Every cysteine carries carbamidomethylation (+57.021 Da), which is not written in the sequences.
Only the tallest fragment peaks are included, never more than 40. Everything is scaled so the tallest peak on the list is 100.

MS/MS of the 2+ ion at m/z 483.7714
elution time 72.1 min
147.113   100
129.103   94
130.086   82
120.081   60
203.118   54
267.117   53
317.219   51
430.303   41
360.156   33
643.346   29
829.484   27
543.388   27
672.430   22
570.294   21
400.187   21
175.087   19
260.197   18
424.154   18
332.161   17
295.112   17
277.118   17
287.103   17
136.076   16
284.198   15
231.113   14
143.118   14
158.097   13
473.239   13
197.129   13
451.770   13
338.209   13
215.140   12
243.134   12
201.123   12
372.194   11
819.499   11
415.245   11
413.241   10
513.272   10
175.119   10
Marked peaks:
- 120.081: imm(F)
- 129.103: y1-H2O
- 130.086: y1-NH3
- 147.113: y1
- 215.140: internal EI-CO
- 231.113: b2-CH4SO
- 243.134: internal EI
- 260.197: y2
- 267.117: a2
- 277.118: internal FE
- 284.198: internal ILG
- 295.112: b2
- 317.219: y3
- 360.156: b3-CH4SO
- 413.241: internal EILG
- 424.154: b3
- 430.303: y4
- 451.770: prec-CH4SO++
- 473.239: b4-CH4SO
- 543.388: y5
- 643.346: b6-CH4SO
- 672.430: y6
- 819.499: y7
Peptide: M[Oxidation]FEILGIK - 0.99
Modified residues: oxidation on M1 | Chemical formula: C45H75N9O12S | Calculated monoisotopic mass: 965.5256 Da | Bonds covered: 7 of 7 | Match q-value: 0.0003 | Protein match: Iron compound ABC transporter, periplasmic iron compound-binding protein, putative (TDE_0748, Q73PP9) | Residues the ladder does not order: none

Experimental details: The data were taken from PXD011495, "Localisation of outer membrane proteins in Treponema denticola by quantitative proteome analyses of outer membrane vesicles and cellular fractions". Sample from Treponema denticola ATCC 35405. Recorded for this sample: strain: ATCC 35405. The digestion used trypsin. Spectra were acquired by HCD fragmentation; the instrument was Q Exactive.